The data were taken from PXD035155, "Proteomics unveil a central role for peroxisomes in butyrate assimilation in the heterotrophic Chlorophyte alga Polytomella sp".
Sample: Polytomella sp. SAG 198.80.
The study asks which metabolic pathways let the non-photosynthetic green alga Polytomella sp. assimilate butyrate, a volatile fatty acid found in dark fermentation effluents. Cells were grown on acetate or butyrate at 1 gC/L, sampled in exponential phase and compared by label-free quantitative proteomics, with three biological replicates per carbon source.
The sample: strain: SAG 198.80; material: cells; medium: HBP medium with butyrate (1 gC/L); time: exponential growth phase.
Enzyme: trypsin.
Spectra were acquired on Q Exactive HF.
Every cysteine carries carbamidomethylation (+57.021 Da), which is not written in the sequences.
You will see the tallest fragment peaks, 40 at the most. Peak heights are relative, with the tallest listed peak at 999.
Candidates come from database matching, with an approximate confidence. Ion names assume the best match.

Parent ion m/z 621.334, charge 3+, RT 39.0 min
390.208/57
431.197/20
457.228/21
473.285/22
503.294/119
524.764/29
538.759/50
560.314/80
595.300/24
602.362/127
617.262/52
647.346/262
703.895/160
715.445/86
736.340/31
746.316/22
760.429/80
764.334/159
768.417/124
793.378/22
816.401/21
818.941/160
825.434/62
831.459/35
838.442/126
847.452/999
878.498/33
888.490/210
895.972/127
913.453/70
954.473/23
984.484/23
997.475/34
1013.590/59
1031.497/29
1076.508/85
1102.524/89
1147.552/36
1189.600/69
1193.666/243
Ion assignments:
390.208,y(4)
503.294,y(5)
602.362,y(6)
715.445,y(7)
878.498,y(8)
1193.666,y(11)
703.895,y(13)(2+)
768.417,y(14)(2+)
818.941,y(15)(2+)
847.452,y(16)(2+)
895.972,y(17)(2+)
913.453,b(9)
457.228,b(9)(2+)
984.484,b(10)
1147.552,b(11)
838.442,y(16)-H2O(2+)
Proposed peptide: APGTEGRPFAYLVLTGGR
P(correct): 99%
Modified residues: none
Theoretical neutral mass: 1860.9846 Da
Bonds covered: 12 of 17
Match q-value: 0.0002
Neutral mass: 1860.980 Da
Order not shown by the fragments: G6-R7, P8-F9, T15-R18
Likely also present: STHYQFPIGAISSIANR, charge 3, m/z 621.32; its peaks: y(4) 473.285, y(5) 560.314, b(5) 617.262, y(6) 647.346, y(7) 760.429, b(6) 764.334, y(9) 888.490, b(9) 1031.497, b(10) 1102.524